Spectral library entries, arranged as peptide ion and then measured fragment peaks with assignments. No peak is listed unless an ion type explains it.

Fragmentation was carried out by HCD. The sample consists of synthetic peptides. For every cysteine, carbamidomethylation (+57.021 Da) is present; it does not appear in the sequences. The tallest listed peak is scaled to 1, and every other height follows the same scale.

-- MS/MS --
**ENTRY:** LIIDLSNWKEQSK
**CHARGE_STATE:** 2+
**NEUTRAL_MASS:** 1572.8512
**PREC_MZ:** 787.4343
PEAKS
129.102, 0.11 y1-18
130.087, 0.04 y1-17
147.113, 0.08 y1
159.092, 0.08 imm(W)
183.113, 0.03 int(LS-18)
199.180, 1.00 a2
201.123, 0.11 int(LS)
202.083, 0.03 int(SN)
216.135, 0.02 y2-18
227.175, 0.54 b2
229.118, 0.17 int(ID)
234.145, 0.11 y2
273.136, 0.03 int(NW-28)
301.129, 0.04 int(NW)
315.181, 0.07 int(WK)
316.150, 0.02 int(DLS)
342.202, 0.19 int(IID)
344.192, 0.05 y3-18
345.179, 0.06 y3-17
362.203, 0.06 y3
386.203, 0.02 int(KEQ)
388.162, 0.04 int(SNW)
455.287, 0.10 b4
473.237, 0.12 y4-18
491.248, 0.17 y4
501.245, 0.03 int(LSNW)
503.752, 0.04 y8^2
558.270, 0.03 int(NWKE)
560.296, 0.05 y9^2
601.336, 0.03 y5-18
602.320, 0.03 y5-17
617.806, 0.04 y10^2
619.342, 0.22 y5
674.351, 0.03 y11^2
805.418, 0.12 y6
902.430, 0.04 y7-17
919.464, 0.10 y7
989.469, 0.05 y8-17
1006.494, 0.19 y8
1102.554, 0.03 y9-17
1119.581, 0.09 y9
1234.606, 0.15 y10
1330.659, 0.03 y11-17
1347.689, 0.10 y11
Probability correct: 99%